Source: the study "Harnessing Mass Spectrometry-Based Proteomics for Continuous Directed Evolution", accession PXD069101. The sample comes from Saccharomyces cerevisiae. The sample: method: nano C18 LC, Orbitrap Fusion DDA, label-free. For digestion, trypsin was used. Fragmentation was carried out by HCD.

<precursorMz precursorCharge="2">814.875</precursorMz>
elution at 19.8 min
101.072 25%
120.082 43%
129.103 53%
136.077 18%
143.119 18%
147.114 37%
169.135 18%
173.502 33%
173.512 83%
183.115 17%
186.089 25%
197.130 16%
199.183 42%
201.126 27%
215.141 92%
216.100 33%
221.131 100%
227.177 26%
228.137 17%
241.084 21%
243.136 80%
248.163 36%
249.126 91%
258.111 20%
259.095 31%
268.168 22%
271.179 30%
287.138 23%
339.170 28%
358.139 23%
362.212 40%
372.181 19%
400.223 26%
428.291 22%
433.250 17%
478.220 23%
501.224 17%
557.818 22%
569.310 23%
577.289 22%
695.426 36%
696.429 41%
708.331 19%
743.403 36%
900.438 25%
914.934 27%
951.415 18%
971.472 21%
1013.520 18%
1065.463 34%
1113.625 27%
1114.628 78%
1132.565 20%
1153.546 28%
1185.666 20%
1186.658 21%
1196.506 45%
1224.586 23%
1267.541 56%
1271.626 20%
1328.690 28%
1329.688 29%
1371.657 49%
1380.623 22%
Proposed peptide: TFLAMNNEMVDDTK
P(correct): 0.99
Formula: C68H109N17O25S2
Cleavages seen: 10 of 13
Organism: Saccharomyces cerevisiae
Neutral mass: 1627.735 Da
Stretches of unproven order: T1-F2, N7-E8
Fragment ions:
- 147.114: y1
- 248.163: y2
- 478.220: y4
- 577.289: y5
- 708.331: y6
- 951.415: y8
- 1065.463: y9
- 1196.506: y10
- 1267.541: y11
- 1380.623: y12
- 249.126: b2
- 362.212: b3
- 433.250: b4
- 129.103: y1-H2O
- 221.131: a2
- 358.139: int(NNE)
- 120.082: imm. F